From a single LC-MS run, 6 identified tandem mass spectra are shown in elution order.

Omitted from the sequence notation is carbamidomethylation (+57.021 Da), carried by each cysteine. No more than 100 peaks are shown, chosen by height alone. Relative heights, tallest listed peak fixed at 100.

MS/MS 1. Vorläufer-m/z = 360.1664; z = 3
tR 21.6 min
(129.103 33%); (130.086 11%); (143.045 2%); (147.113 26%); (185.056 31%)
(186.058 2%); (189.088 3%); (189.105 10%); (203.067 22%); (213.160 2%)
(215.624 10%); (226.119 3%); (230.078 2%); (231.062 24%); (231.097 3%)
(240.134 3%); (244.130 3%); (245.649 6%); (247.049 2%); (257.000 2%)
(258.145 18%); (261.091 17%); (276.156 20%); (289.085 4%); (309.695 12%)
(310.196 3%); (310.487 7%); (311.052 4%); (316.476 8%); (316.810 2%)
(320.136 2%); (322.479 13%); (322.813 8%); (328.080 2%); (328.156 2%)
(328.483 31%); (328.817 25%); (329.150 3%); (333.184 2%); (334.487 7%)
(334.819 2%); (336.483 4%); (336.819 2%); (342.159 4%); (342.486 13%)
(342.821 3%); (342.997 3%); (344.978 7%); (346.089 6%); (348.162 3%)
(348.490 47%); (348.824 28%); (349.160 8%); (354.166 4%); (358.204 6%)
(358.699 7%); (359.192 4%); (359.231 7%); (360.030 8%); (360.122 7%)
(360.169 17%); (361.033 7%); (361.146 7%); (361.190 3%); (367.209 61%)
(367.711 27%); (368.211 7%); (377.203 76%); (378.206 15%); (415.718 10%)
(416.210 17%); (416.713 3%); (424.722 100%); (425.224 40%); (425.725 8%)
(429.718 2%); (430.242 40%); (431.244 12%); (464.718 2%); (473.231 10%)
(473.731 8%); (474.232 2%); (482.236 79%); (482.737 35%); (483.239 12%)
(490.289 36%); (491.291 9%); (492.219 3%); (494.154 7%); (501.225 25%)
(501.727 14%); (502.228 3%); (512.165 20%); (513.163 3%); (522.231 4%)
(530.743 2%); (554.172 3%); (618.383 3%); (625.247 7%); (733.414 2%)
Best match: N[Deamidated]DDDKLTEK
ID confidence: fairly high, 90%
Next best: none
Molecular formula: C43H71N11O21
Peak assignments:
* 147.113 = y1
* 276.156 = y2
* 377.203 = y3
* 189.105 = y3^2
* 490.289 = y4
* 245.649 = y4^2
* 618.383 = y5
* 309.695 = y5^2
* 733.414 = y6
* 367.209 = y6^2
* 424.722 = y7^2
* 482.236 = y8^2
* 231.062 = b2
* 346.089 = b3
* 129.103 = y1-H2O
* 130.086 = y1-NH3
* 258.145 = y2-H2O
* 359.192 = y3-H2O
* 358.204 = y6-H2O^2
* 415.718 = y7-H2O^2
* 416.210 = y7-NH3^2
* 473.231 = y8-H2O^2
* 328.080 = b3-H2O
* 203.067 = a2
* 354.166 = prec-H2O^3
* 360.169 = prec^3
* 231.097 = internal-TE
* 244.130 = internal-DK
* 310.196 = y5^2 M+1
* 367.711 = y6^2 M+1
* 368.211 = y6^2 M+2
* 378.206 = y3 M+1
* 416.713 = y7-NH3^2 M+1
* 425.224 = y7^2 M+1
* 425.725 = y7^2 M+2
* 473.731 = y8-H2O^2 M+1
* 474.232 = y8-H2O^2 M+2
* 482.737 = y8^2 M+1
* 483.239 = y8^2 M+2
* 491.291 = y4 M+1

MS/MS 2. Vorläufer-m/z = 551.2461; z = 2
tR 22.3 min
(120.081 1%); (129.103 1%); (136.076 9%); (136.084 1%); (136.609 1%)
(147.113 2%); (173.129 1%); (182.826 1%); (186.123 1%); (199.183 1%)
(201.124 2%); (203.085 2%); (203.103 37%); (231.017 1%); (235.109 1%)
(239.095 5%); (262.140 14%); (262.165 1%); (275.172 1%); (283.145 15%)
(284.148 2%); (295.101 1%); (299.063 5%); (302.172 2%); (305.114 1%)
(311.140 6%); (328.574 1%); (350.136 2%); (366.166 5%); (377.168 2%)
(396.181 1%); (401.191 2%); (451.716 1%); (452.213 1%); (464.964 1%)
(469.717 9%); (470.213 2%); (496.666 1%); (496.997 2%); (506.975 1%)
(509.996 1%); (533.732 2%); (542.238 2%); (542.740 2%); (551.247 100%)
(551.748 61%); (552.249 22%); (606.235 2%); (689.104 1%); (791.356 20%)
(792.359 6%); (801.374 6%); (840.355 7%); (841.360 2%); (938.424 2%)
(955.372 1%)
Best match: YFGKNDDDK
ID confidence: high, 99%
Next best: none
Molecular formula: C48H68N12O18
Peak assignments:
* 147.113 = y1
* 262.140 = y2
* 377.168 = y3
* 606.235 = y5
* 791.356 = y7
* 396.181 = y7^2
* 938.424 = y8
* 469.717 = y8^2
* 311.140 = b2
* 840.355 = b7
* 129.103 = y1-H2O
* 283.145 = a2
* 542.238 = prec-H2O^2
* 551.247 = prec^2
* 186.123 = internal-GK
* 120.081 = Imm-F
* 136.076 = Imm-Y
* 284.148 = a2 M+1
* 542.740 = prec-H2O^2 M+1
* 551.748 = prec^2 M+1
* 552.249 = prec^2 M+2
* 792.359 = y7 M+1
* 841.360 = b7 M+1

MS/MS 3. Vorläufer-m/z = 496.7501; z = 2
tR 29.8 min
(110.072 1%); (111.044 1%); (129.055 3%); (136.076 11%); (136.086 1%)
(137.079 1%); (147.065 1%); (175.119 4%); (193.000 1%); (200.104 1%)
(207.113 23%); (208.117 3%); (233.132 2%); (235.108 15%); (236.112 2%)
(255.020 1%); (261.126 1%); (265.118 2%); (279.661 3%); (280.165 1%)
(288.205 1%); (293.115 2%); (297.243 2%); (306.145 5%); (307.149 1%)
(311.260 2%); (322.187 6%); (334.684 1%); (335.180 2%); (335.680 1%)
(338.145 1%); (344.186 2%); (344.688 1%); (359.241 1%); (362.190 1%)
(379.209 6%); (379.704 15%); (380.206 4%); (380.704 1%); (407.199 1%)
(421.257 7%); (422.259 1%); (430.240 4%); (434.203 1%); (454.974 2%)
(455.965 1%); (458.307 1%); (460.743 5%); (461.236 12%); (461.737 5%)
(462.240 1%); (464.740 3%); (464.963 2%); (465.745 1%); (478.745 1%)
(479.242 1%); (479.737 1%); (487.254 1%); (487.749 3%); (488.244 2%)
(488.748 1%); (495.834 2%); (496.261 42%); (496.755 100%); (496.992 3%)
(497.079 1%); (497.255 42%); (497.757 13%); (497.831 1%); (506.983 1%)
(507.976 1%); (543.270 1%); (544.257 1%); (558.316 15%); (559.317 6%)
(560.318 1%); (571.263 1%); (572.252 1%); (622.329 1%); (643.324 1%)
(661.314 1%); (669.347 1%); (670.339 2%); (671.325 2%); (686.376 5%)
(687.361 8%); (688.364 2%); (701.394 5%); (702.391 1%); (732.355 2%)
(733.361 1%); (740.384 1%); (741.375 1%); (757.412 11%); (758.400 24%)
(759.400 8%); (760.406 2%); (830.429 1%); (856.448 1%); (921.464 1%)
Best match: AYAQ[Deamidated]HVFR
ID confidence: high, 99%
Next best: none
Molecular formula: C46H65N13O12
Peak assignments:
* 175.119 = y1
* 322.187 = y2
* 421.257 = y3
* 558.316 = y4
* 279.661 = y4^2
* 687.361 = y5
* 344.186 = y5^2
* 758.400 = y6
* 379.704 = y6^2
* 921.464 = y7
* 461.236 = y7^2
* 235.108 = b2
* 306.145 = b3
* 572.252 = b5
* 671.325 = b6
* 670.339 = y5-NH3
* 741.375 = y6-NH3
* 207.113 = a2
* 544.257 = a5
* 643.324 = a6
* 487.749 = prec-H2O^2
* 488.244 = prec-NH3^2
* 496.755 = prec^2
* 338.145 = internal-AQ[Deamidated]H
* 110.072 = Imm-H
* 136.076 = Imm-Y
* 137.079 = Imm-Y M+1
* 208.117 = a2 M+1
* 236.112 = b2 M+1
* 280.165 = y4^2 M+1
* 307.149 = b3 M+1
* 344.688 = y5^2 M+1
* 380.206 = y6^2 M+1
* 380.704 = y6^2 M+2
* 422.259 = y3 M+1
* 461.737 = y7^2 M+1
* 462.240 = y7^2 M+2
* 488.748 = prec-NH3^2 M+1
* 497.255 = prec^2 M+1
* 497.757 = prec^2 M+2
* 559.317 = y4 M+1
* 560.318 = y4 M+2
* 688.364 = y5 M+1
* 759.400 = y6 M+1
* 760.406 = y6 M+2

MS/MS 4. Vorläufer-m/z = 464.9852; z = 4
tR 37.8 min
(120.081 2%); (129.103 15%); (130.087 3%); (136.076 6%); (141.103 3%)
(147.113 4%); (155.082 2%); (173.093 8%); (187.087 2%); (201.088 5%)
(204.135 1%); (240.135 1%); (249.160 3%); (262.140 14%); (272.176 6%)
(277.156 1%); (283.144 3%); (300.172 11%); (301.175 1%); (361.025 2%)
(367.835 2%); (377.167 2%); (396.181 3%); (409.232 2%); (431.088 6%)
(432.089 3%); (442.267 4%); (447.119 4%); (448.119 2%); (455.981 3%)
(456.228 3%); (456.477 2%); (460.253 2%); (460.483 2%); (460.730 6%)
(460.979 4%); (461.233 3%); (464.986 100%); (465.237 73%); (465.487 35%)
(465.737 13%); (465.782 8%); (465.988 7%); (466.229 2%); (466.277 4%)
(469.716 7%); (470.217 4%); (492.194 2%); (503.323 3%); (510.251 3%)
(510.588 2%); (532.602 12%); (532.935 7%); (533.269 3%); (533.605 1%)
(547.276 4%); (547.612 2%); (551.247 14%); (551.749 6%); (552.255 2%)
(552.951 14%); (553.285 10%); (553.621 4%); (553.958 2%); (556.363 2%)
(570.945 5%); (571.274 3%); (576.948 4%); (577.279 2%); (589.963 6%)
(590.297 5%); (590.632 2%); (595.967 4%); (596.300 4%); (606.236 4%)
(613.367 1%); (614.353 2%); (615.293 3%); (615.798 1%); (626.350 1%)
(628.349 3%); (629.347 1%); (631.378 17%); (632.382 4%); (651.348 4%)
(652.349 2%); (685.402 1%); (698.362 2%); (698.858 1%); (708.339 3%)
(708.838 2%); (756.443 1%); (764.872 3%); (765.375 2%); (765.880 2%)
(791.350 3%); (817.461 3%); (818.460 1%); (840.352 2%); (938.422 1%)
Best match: AEKIWKYFGKNDDDK
ID confidence: high, 99%
Next best: none
Molecular formula: C85H125N21O26
Peak assignments:
* 147.113 = y1
* 262.140 = y2
* 377.167 = y3
* 492.194 = y4
* 606.236 = y5
* 791.350 = y7
* 396.181 = y7^2
* 938.422 = y8
* 469.716 = y8^2
* 551.247 = y9^2
* 367.835 = y9^3
* 615.293 = y10^2
* 708.339 = y11^2
* 764.872 = y12^2
* 510.251 = y12^3
* 552.951 = y13^3
* 595.967 = y14^3
* 201.088 = b2
* 442.267 = b4
* 628.349 = b5
* 756.443 = b6
* 460.253 = b7^2
* 626.350 = b10^2
* 532.602 = b13^3
* 570.945 = b14^3
* 129.103 = y1-H2O
* 130.087 = y1-NH3
* 173.093 = a2
* 460.483 = prec-H2O^4
* 460.730 = prec-NH3^4
* 464.986 = prec^4
* 272.176 = internal-IW-CO
* 300.172 = internal-IW
* 556.363 = internal-KIWK
* 120.081 = Imm-F
* 136.076 = Imm-Y
* 301.175 = internal-IW M+1
* 460.979 = prec-NH3^4 M+1
* 461.233 = prec-NH3^4 M+2
* 465.237 = prec^4 M+1
* 465.487 = prec^4 M+2
* 465.737 = prec^4 M+3
* 470.217 = y8^2 M+1
* 510.588 = y12^3 M+1
* 532.935 = b13^3 M+1
* 533.269 = b13^3 M+2
* 533.605 = b13^3 M+3
* 551.749 = y9^2 M+1
* 552.255 = y9^2 M+2
* 553.285 = y13^3 M+1
* 553.621 = y13^3 M+2
* 553.958 = y13^3 M+3
* 571.274 = b14^3 M+1
* 596.300 = y14^3 M+1
* 615.798 = y10^2 M+1
* 629.347 = b5 M+1
* 708.838 = y11^2 M+1
* 765.375 = y12^2 M+1
* 765.880 = y12^2 M+2

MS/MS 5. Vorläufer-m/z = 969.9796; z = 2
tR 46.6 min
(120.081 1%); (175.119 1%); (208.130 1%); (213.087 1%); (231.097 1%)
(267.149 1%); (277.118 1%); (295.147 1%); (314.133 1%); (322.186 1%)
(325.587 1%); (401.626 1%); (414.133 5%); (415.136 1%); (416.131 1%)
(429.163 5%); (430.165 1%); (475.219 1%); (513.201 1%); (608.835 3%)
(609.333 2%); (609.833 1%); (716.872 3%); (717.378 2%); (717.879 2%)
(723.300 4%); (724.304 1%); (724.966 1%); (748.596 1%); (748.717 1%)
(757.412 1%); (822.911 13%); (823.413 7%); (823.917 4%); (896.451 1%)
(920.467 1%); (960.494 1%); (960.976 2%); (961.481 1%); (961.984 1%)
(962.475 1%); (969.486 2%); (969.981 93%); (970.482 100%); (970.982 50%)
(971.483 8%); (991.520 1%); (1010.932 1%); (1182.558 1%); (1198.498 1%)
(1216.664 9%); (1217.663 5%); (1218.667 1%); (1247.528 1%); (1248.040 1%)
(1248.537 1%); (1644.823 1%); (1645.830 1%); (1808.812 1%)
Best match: FFPDTDPKAYAQHVFR
ID confidence: high, 99%
Next best: none
Molecular formula: C92H127N23O24
Peak assignments:
* 175.119 = y1
* 322.186 = y2
* 757.412 = y6
* 920.467 = y7
* 991.520 = y8
* 1216.664 = y10
* 608.835 = y10^2
* 716.872 = y12^2
* 1644.823 = y14
* 822.911 = y14^2
* 896.451 = y15^2
* 295.147 = b2
* 723.300 = b6
* 1182.558 = b10
* 267.149 = a2
* 960.976 = prec-H2O^2
* 969.981 = prec^2
* 213.087 = internal-PD
* 314.133 = internal-PDT
* 429.163 = internal-PDTD
* 120.081 = Imm-F
* 430.165 = internal-PDTD M+1
* 609.333 = y10^2 M+1
* 609.833 = y10^2 M+2
* 717.378 = y12^2 M+1
* 717.879 = y12^2 M+2
* 724.304 = b6 M+1
* 823.413 = y14^2 M+1
* 823.917 = y14^2 M+2
* 961.481 = prec-H2O^2 M+1
* 961.984 = prec-H2O^2 M+2
* 970.482 = prec^2 M+1
* 970.982 = prec^2 M+2
* 971.483 = prec^2 M+3
* 1217.663 = y10 M+1
* 1218.667 = y10 M+2
* 1645.830 = y14 M+1

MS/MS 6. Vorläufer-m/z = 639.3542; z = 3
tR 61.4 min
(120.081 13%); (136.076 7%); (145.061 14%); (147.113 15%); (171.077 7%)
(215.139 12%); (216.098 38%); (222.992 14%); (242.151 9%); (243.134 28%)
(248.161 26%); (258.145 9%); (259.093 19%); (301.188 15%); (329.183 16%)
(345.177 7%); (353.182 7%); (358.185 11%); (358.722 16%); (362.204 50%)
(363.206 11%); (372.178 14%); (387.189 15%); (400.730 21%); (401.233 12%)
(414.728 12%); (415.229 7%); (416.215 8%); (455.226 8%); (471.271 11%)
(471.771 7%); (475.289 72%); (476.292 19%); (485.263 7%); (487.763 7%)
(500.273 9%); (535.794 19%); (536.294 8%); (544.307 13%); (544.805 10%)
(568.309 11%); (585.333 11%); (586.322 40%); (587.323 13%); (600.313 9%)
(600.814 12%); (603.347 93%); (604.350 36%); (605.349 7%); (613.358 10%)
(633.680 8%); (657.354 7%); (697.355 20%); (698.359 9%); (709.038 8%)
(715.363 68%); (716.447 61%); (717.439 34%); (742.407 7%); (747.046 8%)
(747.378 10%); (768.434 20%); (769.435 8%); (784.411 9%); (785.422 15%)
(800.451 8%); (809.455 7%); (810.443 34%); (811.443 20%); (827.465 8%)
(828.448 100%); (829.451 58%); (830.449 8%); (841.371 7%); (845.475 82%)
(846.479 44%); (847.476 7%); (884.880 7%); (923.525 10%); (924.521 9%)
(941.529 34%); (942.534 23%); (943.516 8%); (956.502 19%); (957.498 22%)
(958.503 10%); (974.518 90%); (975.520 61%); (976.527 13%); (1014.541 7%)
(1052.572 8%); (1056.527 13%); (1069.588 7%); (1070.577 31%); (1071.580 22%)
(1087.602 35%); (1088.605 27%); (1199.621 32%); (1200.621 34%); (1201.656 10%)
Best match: SGALSK[Carbamyl]EILEELQLNTK
ID confidence: fairly high, 90%
Next best: none
Molecular formula: C82H142N22O30
Peak assignments:
* 147.113 = y1
* 248.161 = y2
* 362.204 = y3
* 475.289 = y4
* 603.347 = y5
* 358.722 = y6^2
* 845.475 = y7
* 974.518 = y8
* 487.763 = y8^2
* 1087.602 = y9
* 544.307 = y9^2
* 145.061 = b2
* 216.098 = b3
* 329.183 = b4
* 416.215 = b5
* 1200.621 = b11
* 600.814 = b11^2
* 657.354 = b12^2
* 345.177 = y3-NH3
* 585.333 = y5-H2O
* 586.322 = y5-NH3
* 827.465 = y7-H2O
* 828.448 = y7-NH3
* 414.728 = y7-NH3^2
* 956.502 = y8-H2O
* 957.498 = y8-NH3
* 1069.588 = y9-H2O
* 1070.577 = y9-NH3
* 535.794 = y9-NH3^2
* 742.407 = y12-NH3^2
* 785.422 = y13-H2O^2
* 301.188 = a4
* 633.680 = prec-NH3^3
* 215.139 = internal-EI-CO
* 242.151 = internal-LQ
* 243.134 = internal-EI
* 259.093 = internal-EE
* 372.178 = internal-LEE
* 485.263 = internal-EILE
* 363.206 = y3 M+1
* 415.229 = y7-NH3^2 M+1
* 476.292 = y4 M+1
* 536.294 = y9-NH3^2 M+1
* 544.805 = y9^2 M+1
* 587.323 = y5-NH3 M+1
* 604.350 = y5 M+1
* 605.349 = y5 M+2
* 829.451 = y7-NH3 M+1
* 830.449 = y7-NH3 M+2
* 846.479 = y7 M+1
* 847.476 = y7 M+2
* 958.503 = y8-NH3 M+1
* 975.520 = y8 M+1
* 976.527 = y8 M+2
* 1071.580 = y9-NH3 M+1
* 1088.605 = y9 M+1

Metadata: The sample was obtained from Homo sapiens. The proteins had been digested by trypsin. The experiment used HCD for fragmentation.